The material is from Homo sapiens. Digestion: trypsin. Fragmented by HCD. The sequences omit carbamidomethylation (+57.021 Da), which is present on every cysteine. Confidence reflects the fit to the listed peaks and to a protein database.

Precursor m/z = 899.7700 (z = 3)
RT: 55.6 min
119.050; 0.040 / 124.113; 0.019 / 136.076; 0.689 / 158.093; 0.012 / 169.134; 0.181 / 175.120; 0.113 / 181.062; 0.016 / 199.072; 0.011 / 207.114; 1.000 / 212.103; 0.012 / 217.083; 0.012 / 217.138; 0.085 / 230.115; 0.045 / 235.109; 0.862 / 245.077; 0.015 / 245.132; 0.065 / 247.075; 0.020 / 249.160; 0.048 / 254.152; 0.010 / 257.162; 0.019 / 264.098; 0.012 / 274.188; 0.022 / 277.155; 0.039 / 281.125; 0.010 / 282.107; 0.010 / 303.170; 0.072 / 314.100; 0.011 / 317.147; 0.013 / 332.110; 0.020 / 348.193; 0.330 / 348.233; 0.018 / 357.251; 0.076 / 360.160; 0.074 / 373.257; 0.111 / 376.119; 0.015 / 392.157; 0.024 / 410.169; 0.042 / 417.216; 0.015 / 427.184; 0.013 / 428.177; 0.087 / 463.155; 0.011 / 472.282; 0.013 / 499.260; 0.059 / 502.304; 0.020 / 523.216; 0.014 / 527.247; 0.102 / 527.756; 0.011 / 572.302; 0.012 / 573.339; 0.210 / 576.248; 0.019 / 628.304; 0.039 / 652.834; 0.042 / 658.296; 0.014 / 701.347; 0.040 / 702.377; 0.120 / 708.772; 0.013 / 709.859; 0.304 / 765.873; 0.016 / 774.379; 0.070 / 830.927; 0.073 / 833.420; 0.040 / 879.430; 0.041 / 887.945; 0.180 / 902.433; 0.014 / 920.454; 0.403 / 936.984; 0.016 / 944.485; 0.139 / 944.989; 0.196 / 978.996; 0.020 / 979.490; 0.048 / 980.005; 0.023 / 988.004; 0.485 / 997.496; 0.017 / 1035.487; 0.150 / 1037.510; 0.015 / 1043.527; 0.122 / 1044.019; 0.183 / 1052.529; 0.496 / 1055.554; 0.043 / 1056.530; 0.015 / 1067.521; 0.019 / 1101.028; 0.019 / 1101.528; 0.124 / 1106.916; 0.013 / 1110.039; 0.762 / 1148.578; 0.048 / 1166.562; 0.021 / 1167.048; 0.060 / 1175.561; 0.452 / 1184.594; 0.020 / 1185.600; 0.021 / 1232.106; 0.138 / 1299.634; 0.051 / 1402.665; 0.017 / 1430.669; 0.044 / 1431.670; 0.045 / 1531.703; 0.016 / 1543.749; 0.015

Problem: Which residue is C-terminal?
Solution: Arginine (R).

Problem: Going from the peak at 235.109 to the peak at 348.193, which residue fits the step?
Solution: The residue matching the gap of 113.084 is leucine or isoleucine (L/I), residue mass 113.084.

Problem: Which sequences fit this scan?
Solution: AYLMDESLNLENRLDSMEAEVVR
Conf.: firm, 99%

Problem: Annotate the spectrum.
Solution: [(136.076, "Y immonium"), (158.093, "y1-NH3"), (175.120, "y1"), (199.072, "internal ES-H2O"), (207.114, "a2"), (217.083, "internal ES"), (217.138, "internal LM-CO"), (235.109, "b2"), (245.077, "internal DE"), (245.132, "internal LM"), (247.075, "internal MD"), (249.160, "internal YL-CO"), (257.162, "y2-NH3"), (274.188, "y2"), (277.155, "internal YL"), (314.100, "internal DES-H2O"), (332.110, "internal DES"), (348.193, "b3"), (360.160, "internal LMD"), (373.257, "y3"), (376.119, "internal MDE"), (417.216, "y7++"), (463.155, "internal MDES"), (502.304, "y4"), (573.339, "y5"), (576.248, "b5-H2O"), (652.834, "y11++"), (701.347, "y12-NH3++"), (702.377, "y6"), (709.859, "y12++"), (765.873, "y13-NH3++"), (774.379, "y13++"), (830.927, "y14++"), (833.420, "y7"), (879.430, "y15-NH3++"), (887.945, "y15++"), (902.433, "y8-H2O"), (920.454, "y8"), (944.485, "y16++"), (944.989, "y16++ iso1"), (978.996, "y17-H2O++"), (979.490, "y17-NH3++"), (988.004, "y17++"), (1035.487, "y9"), (1043.527, "y18-H2O++"), (1044.019, "y18-NH3++"), (1052.529, "y18++"), (1101.028, "y19-H2O++"), (1101.528, "y19-NH3++"), (1110.039, "y19++"), (1148.578, "y10"), (1166.562, "y20-H2O++"), (1167.048, "y20-NH3++"), (1175.561, "y20++"), (1232.106, "y21++")]

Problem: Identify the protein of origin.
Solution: Outer dynein arm-docking complex subunit 3 (ODAD3, A5D8V7), residues 235 to 257.

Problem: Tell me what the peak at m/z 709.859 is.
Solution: That peak, m/z 709.859, is y12++: the last 12 residues (NRLDSMEAEVVR), charge 2+.